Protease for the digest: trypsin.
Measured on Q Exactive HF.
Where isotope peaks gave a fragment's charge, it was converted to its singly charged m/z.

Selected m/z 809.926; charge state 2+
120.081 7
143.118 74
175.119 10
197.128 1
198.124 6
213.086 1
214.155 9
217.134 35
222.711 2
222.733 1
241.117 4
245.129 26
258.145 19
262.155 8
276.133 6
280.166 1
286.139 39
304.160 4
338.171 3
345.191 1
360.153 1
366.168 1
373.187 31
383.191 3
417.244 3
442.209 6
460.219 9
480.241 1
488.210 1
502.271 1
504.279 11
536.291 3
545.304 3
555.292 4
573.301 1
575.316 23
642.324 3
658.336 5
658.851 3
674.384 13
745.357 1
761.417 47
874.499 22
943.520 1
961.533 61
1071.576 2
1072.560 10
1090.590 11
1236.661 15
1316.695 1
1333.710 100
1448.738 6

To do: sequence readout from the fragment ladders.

A neutral mass of 1617.837 Da follows from the precursor at m/z 809.926 with charge 2+.

y series (read from the C-terminus; start 19.018, water plus a proton):
y1 175.119: +156.101 = R
y2 304.160: +129.041 = E
y3 417.244: +113.084 = L/I
y4 504.279: +87.035 = S
y5 575.316: +71.037 = A
y6 674.384: +99.068 = V
y7 761.417: +87.033 = S
y8 874.499: +113.082 = L/I
y9 961.533: +87.034 = S
y11 1236.661: +275.128 = a gap (could be F + Q, or K + M(+15.99), in either order)
y12 1333.710: +97.049 = P
y13 1448.738: +115.028 = D
What is left from the last y ion to MH+: 170.11 = L/I with the terminal +57.02

In the b series, reading runs from the N-terminus and begins at a proton (1.007):
b2 286.139: +285.132 = a gap (could be E + R, or V + W, in either order)
b3 383.191: +97.052 = P
b(n) 745.357: +362.166 = a gap of unknown composition

Putting the steps together: [+57.0215]-LDP[gap 275.128]SLSVASLER. This is not a full sequence. Each L may be isoleucine.

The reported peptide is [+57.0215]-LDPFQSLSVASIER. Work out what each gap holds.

- FQ: calculated 275.127, observed 275.128
Its calculated mass is 1617.836 Da, and the precursor gives 1617.837.

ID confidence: 0.85
Explained peaks:
y(1) 175.119
y(2) 304.160
y(3) 417.244
y(4) 504.279
y(5) 575.316
y(6) 674.384
y(7) 761.417
y(8) 874.499
y(9) 961.533
y(10)^2+ 545.304
y(11) 1236.661
y(12) 1333.710
y(13) 1448.738
b(2) 286.139
b(3) 383.191
b(6) 745.357
y(9)-18 943.520
y(10)-18 1071.576
y(10)-17 1072.560
y(10)-18^2+ 536.291
y(12)-17 1316.695
y(12)-17^2+ 658.851
a(1) 143.118
a(2) 258.145
internal DP 213.086
internal PF-28 217.134
internal PF 245.129
internal FQ 276.133
internal DPF 360.153
internal PFQ 373.187
internal PFQS 460.219
internal PFQSL 573.301
imm(F) 120.081